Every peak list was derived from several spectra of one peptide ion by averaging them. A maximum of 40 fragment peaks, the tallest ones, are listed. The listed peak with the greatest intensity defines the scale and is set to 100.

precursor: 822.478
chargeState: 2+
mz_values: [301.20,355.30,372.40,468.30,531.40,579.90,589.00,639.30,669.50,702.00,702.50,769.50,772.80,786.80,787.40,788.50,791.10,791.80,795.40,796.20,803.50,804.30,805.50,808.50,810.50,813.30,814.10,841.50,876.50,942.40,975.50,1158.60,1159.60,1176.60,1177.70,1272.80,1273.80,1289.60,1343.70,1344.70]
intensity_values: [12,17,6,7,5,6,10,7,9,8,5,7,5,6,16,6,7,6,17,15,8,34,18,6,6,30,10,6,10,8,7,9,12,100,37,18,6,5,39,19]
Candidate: LQLLPHTGDAIIAPGK [almost certain]
Mods: none
Formula: C75H126N20O21
Explained intensity: 67%
Order not fixed by the main ion series: L1-Q2, P5-H6, G8-D9, A10-I11, P14-K16
Peak assignments:
y12 1176.60
b13 1343.70
y12 13C 1177.70
precursor-H2O^2 813.30
b13 13C 1344.70
b12 1272.80
b3 355.30
y3 301.20
b11 1159.60
y12^2 589.00
y7 669.50
y12-H2O 1158.60
y10 942.40
b7 803.50
y14^2 702.00
b9 975.50
y12-H2O^2 579.90
y9 841.50
b12 13C 1273.80
y4 372.40
y13 1289.60
b6 702.50
y11-H2O^2 531.40

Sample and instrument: The biological material was derived from Schizosaccharomyces pombe. Ions fragmented via CID. Fragment tolerance: 0.5 m/z.